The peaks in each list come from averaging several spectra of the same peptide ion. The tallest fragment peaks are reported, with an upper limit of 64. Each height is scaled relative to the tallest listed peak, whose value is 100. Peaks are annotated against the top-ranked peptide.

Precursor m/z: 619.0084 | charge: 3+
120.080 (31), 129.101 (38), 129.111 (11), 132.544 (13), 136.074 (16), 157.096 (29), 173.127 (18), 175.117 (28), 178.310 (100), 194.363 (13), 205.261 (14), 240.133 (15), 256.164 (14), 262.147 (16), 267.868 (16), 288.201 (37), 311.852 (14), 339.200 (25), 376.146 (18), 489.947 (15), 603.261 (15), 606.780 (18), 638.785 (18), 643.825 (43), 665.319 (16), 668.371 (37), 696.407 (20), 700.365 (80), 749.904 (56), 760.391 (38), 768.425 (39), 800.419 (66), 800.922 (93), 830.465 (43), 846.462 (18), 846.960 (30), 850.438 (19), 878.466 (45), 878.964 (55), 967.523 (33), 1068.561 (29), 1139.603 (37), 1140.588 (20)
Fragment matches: y1 (175.117); y2 (262.147); y7 (830.465); y8 (967.523); y9 (1068.561); y10 (1139.603); y11 2+ (643.825); y12 2+ (700.365); y13 2+ (749.904); y14 2+ (800.419); y16 2+ (878.466); b2 (157.096); b3 (256.164); y12-CH4SO 2+ (668.371); y14-CH4SO 2+ (768.425); y16-CH4SO 2+ (846.462); b4-H2O (339.200); a2 (129.101); immonium R (129.111); y14 2+ iso1 (800.922); y16-CH4SO 2+ iso1 (846.960); y16 2+ iso1 (878.964); y10 iso1 (1140.588)
Ranked matches:
  VGVTVLM[Oxidation]ATHDINLISR, probability 0.99
Share of listed intensity explained: 66%
Cleavages seen: 12 of 16
Protein: Cell division ATP-binding protein FtsE (ftsE, P0A9R7)
Location: 186-202

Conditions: The sample under study is from Escherichia coli. Ion dissociation was performed by HCD.